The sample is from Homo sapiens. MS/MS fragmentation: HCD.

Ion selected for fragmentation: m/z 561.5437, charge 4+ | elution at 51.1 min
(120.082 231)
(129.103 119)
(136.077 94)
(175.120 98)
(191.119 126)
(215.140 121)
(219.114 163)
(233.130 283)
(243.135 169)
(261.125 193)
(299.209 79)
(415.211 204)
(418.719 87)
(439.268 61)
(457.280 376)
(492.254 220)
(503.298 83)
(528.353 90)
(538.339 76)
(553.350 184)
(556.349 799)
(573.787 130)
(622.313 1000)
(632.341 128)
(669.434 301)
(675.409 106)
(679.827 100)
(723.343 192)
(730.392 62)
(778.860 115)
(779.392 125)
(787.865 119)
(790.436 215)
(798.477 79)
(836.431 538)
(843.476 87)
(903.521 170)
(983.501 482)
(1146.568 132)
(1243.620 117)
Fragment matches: {"y10++": 622.313, "b6": 556.349, "y7": 836.431, "y8": 983.501, "b5": 457.280, "b7": 669.434, "int. PY-CO": 233.130, "F immonium": 120.082, "y8++": 492.254, "y10+++": 415.211, "int. PY": 261.125, "y12++": 723.343, "int. LE": 243.135, "y9": 1146.568, "y9++": 573.787, "y5": 632.341, "int. LE-CO": 215.140, "y13++": 787.865, "y10": 1243.620, "y13-H2O++": 778.860, "y11++": 679.827, "y1": 175.120, "Y immonium": 136.077, "a6": 528.353, "y7++": 418.719, "y4": 503.298, "b8": 798.477, "b3": 299.209, "b6-H2O": 538.339, "b5-H2O": 439.268}
Shortlist:
* KAVSAVLESDPYFGFEEAKR (near certain)
Modified residues: none; Mass error: +8.3 ppm; Matched intensity: 83%; Bond coverage: 13 of 19; Measured neutral mass: 2242.146 Da